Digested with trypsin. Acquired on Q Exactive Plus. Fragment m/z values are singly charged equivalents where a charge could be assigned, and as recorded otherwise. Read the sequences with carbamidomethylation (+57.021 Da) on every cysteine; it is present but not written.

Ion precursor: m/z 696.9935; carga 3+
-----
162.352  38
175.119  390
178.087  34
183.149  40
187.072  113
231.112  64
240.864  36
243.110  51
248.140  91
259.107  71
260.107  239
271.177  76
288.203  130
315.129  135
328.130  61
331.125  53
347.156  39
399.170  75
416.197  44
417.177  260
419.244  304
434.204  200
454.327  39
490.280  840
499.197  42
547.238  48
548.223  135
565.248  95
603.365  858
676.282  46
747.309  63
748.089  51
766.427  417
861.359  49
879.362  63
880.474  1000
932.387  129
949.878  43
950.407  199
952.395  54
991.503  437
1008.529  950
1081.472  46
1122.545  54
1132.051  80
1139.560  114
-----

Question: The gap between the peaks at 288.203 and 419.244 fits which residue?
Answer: Subtraction gives 131.041, which matches the residue mass of methionine (M) (131.040).

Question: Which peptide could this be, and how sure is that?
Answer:
1) QFSAMQADAMQNYLAMLR (confidence 0.99)

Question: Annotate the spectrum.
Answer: 175.119 (y1) | 288.203 (y2) | 419.244 (y3) | 490.280 (y4) | 603.365 (y5) | 766.427 (y6) | 880.474 (y7) | 1008.529 (y8) | 1139.560 (y9) | 434.204 (b4) | 565.248 (b5) | 879.362 (b8) | 950.407 (b9) | 271.177 (y2-NH3) | 991.503 (y8-NH3) | 1122.545 (y9-NH3) | 259.107 (b2-NH3) | 416.197 (b4-H2O) | 417.177 (b4-NH3) | 547.238 (b5-H2O) | 548.223 (b5-NH3) | 676.282 (b6-NH3) | 747.309 (b7-NH3) | 861.359 (b8-H2O) | 932.387 (b9-H2O) | 248.140 (a2) | 187.072 (internal AD) | 243.110 (internal QN) | 260.107 (internal MQ) | 315.129 (internal QAD)

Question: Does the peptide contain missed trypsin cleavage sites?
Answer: Missed sites: 0.

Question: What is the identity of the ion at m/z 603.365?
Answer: The ion observed at m/z 603.365 is y5. It represents the last 5 residues (LAMLR), charge 1+.

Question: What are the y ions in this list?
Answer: y1, y2, y3, y4, y5, y6, y7, y8 and y9.